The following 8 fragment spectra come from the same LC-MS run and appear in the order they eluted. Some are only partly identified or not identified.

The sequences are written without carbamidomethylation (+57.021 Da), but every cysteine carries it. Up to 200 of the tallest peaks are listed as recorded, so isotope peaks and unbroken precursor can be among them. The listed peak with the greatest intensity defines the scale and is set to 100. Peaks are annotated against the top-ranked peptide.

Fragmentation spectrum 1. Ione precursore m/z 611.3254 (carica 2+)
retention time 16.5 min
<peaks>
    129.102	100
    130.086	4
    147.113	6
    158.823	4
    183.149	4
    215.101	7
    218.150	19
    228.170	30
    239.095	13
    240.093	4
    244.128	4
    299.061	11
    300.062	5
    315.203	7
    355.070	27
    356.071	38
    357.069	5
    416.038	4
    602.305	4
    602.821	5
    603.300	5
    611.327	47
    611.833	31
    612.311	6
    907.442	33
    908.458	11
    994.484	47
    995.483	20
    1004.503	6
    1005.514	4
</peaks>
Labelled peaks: {"129.102": "y1-H2O", "130.086": "y1-NH3", "147.113": "y1", "218.150": "y2", "228.170": "b2", "315.203": "b3", "602.821": "prec-NH3²⁺", "611.327": "prec²⁺", "611.833": "prec²⁺ M+1", "907.442": "y8", "994.484": "y9", "995.483": "y9 M+1", "1004.503": "b9", "1005.514": "b9 M+1"}
Assignment: VKSPELQAEAK plus a sodium ion in place of a proton (+21.982 Da), site not determined
How sure: 40%
Other candidates: none

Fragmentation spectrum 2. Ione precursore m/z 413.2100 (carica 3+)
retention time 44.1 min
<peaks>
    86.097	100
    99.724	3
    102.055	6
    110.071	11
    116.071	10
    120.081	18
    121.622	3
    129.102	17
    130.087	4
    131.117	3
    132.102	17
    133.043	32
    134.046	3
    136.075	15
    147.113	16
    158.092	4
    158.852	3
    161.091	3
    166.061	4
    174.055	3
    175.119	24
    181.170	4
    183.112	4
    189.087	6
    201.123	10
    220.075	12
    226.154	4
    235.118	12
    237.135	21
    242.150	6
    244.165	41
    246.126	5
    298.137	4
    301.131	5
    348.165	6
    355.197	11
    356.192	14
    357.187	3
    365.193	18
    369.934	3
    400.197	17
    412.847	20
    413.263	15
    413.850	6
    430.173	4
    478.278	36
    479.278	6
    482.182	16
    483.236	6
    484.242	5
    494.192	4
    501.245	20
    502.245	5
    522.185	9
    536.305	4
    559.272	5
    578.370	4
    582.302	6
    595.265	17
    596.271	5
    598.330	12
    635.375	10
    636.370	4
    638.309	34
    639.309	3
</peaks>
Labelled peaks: {"86.097": "imm(L/I)", "110.071": "imm(H)", "133.043": "imm(C(cam))", "134.046": "imm(C(cam)) M+1", "136.075": "imm(Y)", "158.092": "y1-NH3", "175.119": "y1", "183.112": "int TV-H2O", "201.123": "int TV", "237.135": "b2", "301.131": "int HY", "348.165": "y2-NH3", "365.193": "y2", "400.197": "b3", "478.278": "y3", "479.278": "y3 M+1", "483.236": "b4-H2O", "501.245": "b4", "502.245": "b4 M+1", "582.302": "b5-H2O", "638.309": "y4", "639.309": "y4 M+1"}
Assignment: VHYTVCIW[Trp->Kynurenin]R
How sure: 90%
Other candidates: none
Chemical formula: C56H84N16O14S
Calculated monoisotopic mass: 1236.6074 Da
Matched intensity: 51%
Order taken from the database: V1-H2

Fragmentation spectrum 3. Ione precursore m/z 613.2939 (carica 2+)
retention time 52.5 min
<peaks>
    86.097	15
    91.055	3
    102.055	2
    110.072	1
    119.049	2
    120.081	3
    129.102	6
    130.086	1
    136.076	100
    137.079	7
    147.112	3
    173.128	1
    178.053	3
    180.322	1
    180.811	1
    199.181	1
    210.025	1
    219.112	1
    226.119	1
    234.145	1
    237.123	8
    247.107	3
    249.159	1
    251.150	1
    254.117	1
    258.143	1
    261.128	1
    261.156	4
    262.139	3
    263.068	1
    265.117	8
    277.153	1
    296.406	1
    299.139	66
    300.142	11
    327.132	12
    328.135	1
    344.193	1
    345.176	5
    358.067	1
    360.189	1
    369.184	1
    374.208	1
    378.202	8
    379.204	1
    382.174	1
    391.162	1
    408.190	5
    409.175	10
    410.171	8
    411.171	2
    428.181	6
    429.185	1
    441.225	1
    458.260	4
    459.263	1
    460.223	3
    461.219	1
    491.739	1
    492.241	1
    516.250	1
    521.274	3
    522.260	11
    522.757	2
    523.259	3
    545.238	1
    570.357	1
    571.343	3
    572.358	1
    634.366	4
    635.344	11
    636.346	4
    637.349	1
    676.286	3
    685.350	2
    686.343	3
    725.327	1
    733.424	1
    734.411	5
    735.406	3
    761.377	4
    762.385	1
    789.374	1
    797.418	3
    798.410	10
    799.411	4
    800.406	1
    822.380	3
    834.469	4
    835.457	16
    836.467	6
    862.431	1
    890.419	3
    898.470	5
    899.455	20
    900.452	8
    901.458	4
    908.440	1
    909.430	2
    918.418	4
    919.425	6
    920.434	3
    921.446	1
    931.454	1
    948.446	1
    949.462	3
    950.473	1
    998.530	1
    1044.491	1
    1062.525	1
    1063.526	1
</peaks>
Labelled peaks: {"86.097": "imm(L/I)", "129.102": "y1-H2O", "130.086": "y1-NH3", "136.076": "imm(Y)", "137.079": "imm(Y) M+1", "147.112": "y1", "237.123": "int YT-CO", "247.107": "int YT-H2O", "249.159": "int YL-CO", "261.128": "int IM[Oxidation]", "262.139": "y2", "263.068": "int M[Oxidation]N[Deamidated]", "265.117": "int YT", "277.153": "int YL", "299.139": "a2", "300.142": "a2 M+1", "327.132": "b2", "328.135": "b2 M+1", "345.176": "y3-CH4SO", "360.189": "int TYL-H2O", "374.208": "int LIM[Oxidation]", "378.202": "int TYL", "379.204": "int TYL M+1", "391.162": "y3-H2O", "409.175": "y3", "410.171": "b3-H2O", "411.171": "b3-H2O M+1", "428.181": "b3", "429.185": "b3 M+1", "441.225": "y7-H2O²⁺", "458.260": "y4-CH4SO", "459.263": "y4-CH4SO M+1", "522.260": "y4", "523.259": "y4 M+1", "571.343": "y5-CH4SO", "635.344": "y5", "636.346": "y5 M+1", "637.349": "y5 M+2", "734.411": "y6-CH4SO", "798.410": "y6", "799.411": "y6 M+1", "835.457": "y7-CH4SO", "836.467": "y7-CH4SO M+1", "899.455": "y7", "900.452": "b7-CH4SO", "901.458": "b7-CH4SO M+1", "1044.491": "y8-H2O", "1062.525": "y8", "1063.526": "y8 M+1"}
Assignment: YYTYLIM[Oxidation]N[Deamidated]K
How sure: 98%
Other candidates: none
Chemical formula: C58H84N10O17S
Calculated monoisotopic mass: 1224.5737 Da
Matched intensity: 78%
Protein's organism: Homo sapiens
Order taken from the database: none

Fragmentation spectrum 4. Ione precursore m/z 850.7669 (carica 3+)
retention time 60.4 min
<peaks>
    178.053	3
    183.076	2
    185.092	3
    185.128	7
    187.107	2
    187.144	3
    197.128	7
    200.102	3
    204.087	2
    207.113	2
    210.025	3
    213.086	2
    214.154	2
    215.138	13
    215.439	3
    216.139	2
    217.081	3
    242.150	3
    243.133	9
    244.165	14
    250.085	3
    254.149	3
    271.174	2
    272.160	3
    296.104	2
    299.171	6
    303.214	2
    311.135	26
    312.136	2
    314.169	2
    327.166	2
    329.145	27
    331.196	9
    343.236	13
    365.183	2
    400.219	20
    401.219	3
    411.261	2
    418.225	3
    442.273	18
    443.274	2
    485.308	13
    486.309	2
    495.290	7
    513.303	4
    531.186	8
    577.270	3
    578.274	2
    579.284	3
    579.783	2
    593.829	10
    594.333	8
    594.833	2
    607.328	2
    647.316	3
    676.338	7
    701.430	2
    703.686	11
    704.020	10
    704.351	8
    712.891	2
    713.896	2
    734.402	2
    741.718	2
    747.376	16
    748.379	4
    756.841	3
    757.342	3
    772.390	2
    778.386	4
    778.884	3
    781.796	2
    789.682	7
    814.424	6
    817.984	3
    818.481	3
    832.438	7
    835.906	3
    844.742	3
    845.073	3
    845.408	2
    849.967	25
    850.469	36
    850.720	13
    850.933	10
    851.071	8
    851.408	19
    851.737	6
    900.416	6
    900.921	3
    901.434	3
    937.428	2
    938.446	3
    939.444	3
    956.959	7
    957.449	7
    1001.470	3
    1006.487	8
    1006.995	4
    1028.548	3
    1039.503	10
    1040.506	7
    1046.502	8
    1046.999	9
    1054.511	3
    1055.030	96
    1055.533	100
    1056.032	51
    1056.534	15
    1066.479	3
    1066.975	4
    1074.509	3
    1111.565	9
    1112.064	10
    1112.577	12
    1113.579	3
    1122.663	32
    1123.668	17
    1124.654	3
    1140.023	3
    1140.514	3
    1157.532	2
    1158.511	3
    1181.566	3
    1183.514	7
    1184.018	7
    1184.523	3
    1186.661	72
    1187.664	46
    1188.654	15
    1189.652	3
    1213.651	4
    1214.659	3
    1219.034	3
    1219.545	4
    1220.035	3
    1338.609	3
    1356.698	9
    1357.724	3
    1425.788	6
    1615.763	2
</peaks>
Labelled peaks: {"183.076": "b2-H2O", "311.135": "b3-H2O", "312.136": "b3-H2O M+1", "329.145": "b3", "734.402": "b7-NH3", "778.386": "y12²⁺", "778.884": "y12²⁺ M+1", "835.906": "y13²⁺", "844.742": "prec-H2O³⁺", "845.073": "prec-H2O³⁺ M+1", "845.408": "prec-H2O³⁺ M+2", "900.416": "y14²⁺", "900.921": "y14²⁺ M+1", "956.959": "y15²⁺", "1006.487": "y16²⁺", "1006.995": "y16²⁺ M+1", "1046.502": "b17²⁺", "1046.999": "b17²⁺ M+1", "1055.030": "y17²⁺", "1055.533": "y17²⁺ M+1", "1056.032": "y17²⁺ M+2", "1056.534": "y17²⁺ M+3", "1111.565": "y18²⁺", "1112.064": "y18²⁺ M+1"}
Assignment: EAQLPVIEN[Deamidated]KVCNRYEFLNGR
How sure: 85%
Other candidates: none
Chemical formula: C111H176N32O35S
Calculated monoisotopic mass: 2549.2697 Da
Matched intensity: 33%
Protein's organism: Homo sapiens
Order taken from the database: E1-Q3, K10-F17, L18-R21

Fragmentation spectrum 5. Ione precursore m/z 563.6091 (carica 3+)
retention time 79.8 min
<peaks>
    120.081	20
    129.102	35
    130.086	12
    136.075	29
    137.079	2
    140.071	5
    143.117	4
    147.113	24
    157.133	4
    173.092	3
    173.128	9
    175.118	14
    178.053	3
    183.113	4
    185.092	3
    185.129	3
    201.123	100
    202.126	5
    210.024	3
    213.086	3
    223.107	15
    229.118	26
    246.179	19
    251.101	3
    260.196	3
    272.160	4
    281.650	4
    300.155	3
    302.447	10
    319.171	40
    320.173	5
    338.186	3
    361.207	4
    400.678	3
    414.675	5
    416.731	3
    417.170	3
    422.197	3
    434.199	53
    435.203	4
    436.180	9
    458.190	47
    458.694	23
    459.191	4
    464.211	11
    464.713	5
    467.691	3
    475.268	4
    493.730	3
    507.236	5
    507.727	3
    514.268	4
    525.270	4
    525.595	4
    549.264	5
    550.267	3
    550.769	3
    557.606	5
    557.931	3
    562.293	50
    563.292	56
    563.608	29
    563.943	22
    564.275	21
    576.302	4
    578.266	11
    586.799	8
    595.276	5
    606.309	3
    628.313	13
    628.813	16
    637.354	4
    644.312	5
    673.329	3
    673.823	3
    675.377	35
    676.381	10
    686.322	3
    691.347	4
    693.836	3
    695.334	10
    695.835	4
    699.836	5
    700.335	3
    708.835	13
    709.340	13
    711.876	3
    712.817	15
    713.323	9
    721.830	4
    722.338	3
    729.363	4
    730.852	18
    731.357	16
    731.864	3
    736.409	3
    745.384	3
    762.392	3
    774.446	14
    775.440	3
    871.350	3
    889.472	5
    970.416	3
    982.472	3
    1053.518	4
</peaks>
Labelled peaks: {"136.075": "imm(Y)", "137.079": "imm(Y) M+1", "157.133": "int LA-CO", "173.092": "int AT", "175.118": "y1", "185.129": "int LA", "201.123": "a2", "202.126": "a2 M+1", "229.118": "b2", "272.160": "a3", "281.650": "y5²⁺", "300.155": "b3", "319.171": "y3", "320.173": "y3 M+1", "417.170": "y4-NH3", "434.199": "y4", "435.203": "y4 M+1", "464.211": "y8²⁺", "464.713": "y8²⁺ M+1", "557.606": "prec-H2O³⁺", "557.931": "prec-NH3³⁺", "563.608": "prec³⁺", "563.943": "prec³⁺ M+1", "564.275": "prec³⁺ M+2", "595.276": "y10²⁺", "628.313": "b11²⁺", "628.813": "b11²⁺ M+1", "675.377": "y6", "676.381": "y6 M+1", "695.334": "y12²⁺", "695.835": "y12²⁺ M+1", "730.852": "y13²⁺", "731.357": "y13²⁺ M+1", "731.864": "y13²⁺ M+2", "762.392": "b7", "774.446": "y7"}
Assignment: DLATVYVDVLKDSGR, carrying a calcium ion in place of two protons (+37.947 Da) at an undetermined site
How sure: 90%
Other candidates: none
Protein's organism: Homo sapiens

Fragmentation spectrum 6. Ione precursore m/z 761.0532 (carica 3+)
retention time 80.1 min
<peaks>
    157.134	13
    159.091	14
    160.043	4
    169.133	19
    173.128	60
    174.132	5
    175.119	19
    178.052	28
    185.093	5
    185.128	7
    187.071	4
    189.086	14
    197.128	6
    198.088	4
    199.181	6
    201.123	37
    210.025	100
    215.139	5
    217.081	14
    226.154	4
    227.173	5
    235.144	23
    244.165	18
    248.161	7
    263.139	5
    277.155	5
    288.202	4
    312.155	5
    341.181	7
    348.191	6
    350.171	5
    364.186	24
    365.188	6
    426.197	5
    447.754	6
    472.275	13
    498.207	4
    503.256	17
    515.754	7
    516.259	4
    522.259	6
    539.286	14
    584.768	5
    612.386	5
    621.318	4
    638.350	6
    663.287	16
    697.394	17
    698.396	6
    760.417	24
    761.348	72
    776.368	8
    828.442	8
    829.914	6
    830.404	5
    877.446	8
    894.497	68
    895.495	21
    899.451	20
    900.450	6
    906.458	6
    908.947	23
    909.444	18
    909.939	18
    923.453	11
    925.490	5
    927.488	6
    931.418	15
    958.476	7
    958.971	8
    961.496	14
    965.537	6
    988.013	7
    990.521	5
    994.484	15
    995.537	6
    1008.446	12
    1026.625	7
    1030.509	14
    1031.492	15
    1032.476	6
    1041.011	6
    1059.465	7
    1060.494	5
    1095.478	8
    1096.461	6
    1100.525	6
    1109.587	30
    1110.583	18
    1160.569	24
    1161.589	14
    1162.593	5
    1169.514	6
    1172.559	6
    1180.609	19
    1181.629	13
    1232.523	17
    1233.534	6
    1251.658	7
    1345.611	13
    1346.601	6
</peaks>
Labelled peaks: {"169.133": "a2", "175.119": "y1", "197.128": "b2", "288.202": "y2", "312.155": "b3", "426.197": "b4", "447.754": "y7²⁺", "522.259": "b5-NH3", "539.286": "b5", "621.318": "b6-NH3", "638.350": "b6", "894.497": "y7", "895.495": "y7 M+1", "899.451": "b8", "900.450": "b8 M+1", "965.537": "y8", "1030.509": "b9", "1109.587": "y10", "1110.583": "y10 M+1", "1172.559": "b11", "1180.609": "y11", "1251.658": "y12"}
Assignment: PVDNIVFNMAAGSAPMQLHLR
How sure: 99%
Other candidates: none
Chemical formula: C100H161N29O28S2
Calculated monoisotopic mass: 2280.1507 Da
Matched intensity: 23%
Protein's organism: Homo sapiens
Order taken from the database: P1-V2, F7-N8, G12-S13, P15-H19

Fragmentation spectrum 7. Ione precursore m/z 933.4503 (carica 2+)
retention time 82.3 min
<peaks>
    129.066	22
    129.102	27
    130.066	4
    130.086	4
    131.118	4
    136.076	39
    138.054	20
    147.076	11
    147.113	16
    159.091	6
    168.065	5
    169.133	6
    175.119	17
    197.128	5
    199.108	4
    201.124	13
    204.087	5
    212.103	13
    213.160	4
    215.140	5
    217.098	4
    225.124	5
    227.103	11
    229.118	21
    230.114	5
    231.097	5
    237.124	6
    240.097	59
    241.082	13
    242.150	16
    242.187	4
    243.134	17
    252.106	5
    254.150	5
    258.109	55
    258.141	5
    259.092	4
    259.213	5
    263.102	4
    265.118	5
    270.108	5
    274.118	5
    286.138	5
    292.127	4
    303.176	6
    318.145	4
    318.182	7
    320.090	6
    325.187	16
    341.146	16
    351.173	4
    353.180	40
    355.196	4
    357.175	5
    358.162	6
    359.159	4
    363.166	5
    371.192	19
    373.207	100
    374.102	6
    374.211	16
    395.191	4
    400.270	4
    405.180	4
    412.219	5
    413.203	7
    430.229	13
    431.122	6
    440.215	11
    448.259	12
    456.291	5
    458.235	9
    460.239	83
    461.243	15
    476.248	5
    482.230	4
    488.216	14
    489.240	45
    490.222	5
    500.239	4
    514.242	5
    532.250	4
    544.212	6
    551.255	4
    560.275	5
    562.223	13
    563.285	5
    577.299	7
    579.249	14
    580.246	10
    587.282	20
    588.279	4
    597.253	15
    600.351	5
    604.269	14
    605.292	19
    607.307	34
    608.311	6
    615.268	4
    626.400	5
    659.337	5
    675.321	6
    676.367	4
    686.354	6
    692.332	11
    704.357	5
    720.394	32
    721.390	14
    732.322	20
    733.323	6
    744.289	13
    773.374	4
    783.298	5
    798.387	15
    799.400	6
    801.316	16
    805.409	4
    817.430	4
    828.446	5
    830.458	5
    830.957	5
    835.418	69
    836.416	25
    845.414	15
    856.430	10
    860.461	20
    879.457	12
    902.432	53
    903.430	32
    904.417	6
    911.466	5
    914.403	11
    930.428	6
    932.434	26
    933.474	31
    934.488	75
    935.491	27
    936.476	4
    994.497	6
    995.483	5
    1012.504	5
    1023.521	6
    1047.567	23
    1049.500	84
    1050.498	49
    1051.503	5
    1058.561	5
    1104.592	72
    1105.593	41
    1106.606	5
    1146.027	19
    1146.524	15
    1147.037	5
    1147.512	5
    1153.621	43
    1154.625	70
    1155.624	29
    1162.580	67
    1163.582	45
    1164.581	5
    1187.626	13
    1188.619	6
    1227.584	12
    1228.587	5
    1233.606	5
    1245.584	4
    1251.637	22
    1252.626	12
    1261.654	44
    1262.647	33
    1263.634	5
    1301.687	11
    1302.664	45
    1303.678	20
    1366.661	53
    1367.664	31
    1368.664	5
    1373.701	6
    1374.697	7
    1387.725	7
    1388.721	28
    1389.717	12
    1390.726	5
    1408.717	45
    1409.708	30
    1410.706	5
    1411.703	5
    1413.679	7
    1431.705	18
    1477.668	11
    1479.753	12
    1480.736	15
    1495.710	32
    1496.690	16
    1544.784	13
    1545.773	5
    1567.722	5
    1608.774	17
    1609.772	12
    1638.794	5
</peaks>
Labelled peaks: {"129.102": "y1-H2O", "130.086": "y1-NH3", "147.113": "y1", "230.114": "a2", "240.097": "b2-H2O", "241.082": "b2-NH3", "258.109": "b2", "258.141": "y2-H2O", "320.090": "int DM[Oxidation]G", "353.180": "b3-H2O", "355.196": "y3-H2O", "358.162": "int LQ[Deamidated]D", "371.192": "b3", "373.207": "y3", "374.211": "y3 M+1", "460.239": "y4", "461.243": "y4 M+1", "482.230": "b4-H2O", "500.239": "b4", "597.253": "b5-H2O", "607.307": "y5", "608.311": "y5 M+1", "615.268": "b5", "675.321": "y12-NH3²⁺", "720.394": "y6", "744.289": "b6-H2O", "801.316": "b7-H2O", "835.418": "y7", "836.416": "y7 M+1", "914.403": "b8-H2O", "1047.567": "y9", "1104.592": "y10", "1105.593": "y10 M+1", "1106.606": "y10 M+2", "1187.626": "y11-CH4SO", "1233.606": "y11-H2O", "1251.637": "y11", "1302.664": "y12-CH4SO", "1303.678": "y12-CH4SO M+1", "1366.661": "y12", "1367.664": "y12 M+1", "1368.664": "y12 M+2", "1431.705": "y13-CH4SO", "1477.668": "y13-H2O", "1495.710": "y13", "1544.784": "y14-CH4SO", "1608.774": "y14", "1609.772": "y14 M+1"}
Assignment: EQLQ[Deamidated]DM[Oxidation]GLVDLFSPEK
How sure: 98%
Other candidates: none
Chemical formula: C81H128N18O30S
Calculated monoisotopic mass: 1864.8764 Da
Matched intensity: 37%
Protein's organism: Homo sapiens
Order taken from the database: E1-Q2, L8-V9, P14-E15

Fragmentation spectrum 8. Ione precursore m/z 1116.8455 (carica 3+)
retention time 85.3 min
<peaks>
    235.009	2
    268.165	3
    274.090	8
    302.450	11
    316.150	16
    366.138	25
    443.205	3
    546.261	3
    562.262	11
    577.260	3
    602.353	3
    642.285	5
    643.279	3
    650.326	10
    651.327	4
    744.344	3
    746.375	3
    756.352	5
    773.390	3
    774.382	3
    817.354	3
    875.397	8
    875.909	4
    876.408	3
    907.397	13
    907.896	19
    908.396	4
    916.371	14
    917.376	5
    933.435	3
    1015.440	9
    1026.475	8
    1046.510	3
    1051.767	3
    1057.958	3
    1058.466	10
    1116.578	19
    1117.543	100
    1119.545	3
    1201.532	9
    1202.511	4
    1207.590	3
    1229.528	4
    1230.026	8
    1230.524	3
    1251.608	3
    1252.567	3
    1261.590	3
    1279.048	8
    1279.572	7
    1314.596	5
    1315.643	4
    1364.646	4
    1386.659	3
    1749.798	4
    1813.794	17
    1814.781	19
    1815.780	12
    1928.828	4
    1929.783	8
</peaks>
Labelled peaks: {"316.150": "b3", "562.262": "y5", "577.260": "b5", "773.390": "b7-H2O", "875.397": "y16-CH4SO²⁺", "907.397": "y16²⁺", "907.896": "y16²⁺ M+1", "908.396": "y16²⁺ M+2", "916.371": "y8", "917.376": "y8 M+1", "1015.440": "y9", "1057.958": "y19²⁺", "1058.466": "y19²⁺ M+1", "1201.532": "y10", "1229.528": "y22²⁺", "1230.026": "y22²⁺ M+1", "1230.524": "y22²⁺ M+2", "1279.048": "y23²⁺", "1314.596": "y11", "1749.798": "y16-CH4SO", "1813.794": "y16", "1928.828": "y17"}
Assignment: SLDFNTLVDN[Deamidated]ISVDPETGDLWVGCHPNGM[Oxidation]K via the M+1 peak
How sure: 90%
Other candidates: none
Chemical formula: C144H219N37O51S2
Calculated monoisotopic mass: 3346.5122 Da
Matched intensity: 36%
Protein's organism: Homo sapiens
Order taken from the database: S1-D3, F4-N5, T6-L7, D9-I11, S12-V13, P15-D19, G23-H25, P26-K30

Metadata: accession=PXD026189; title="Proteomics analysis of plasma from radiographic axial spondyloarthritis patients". Origin (species): Homo sapiens. The sample: material: depleted plasma; treatment: adalimumab; clinical group: axial spondyloarthritis, responder. Proteins were proteolysed with trypsin. MS instrument: Q Exactive HF.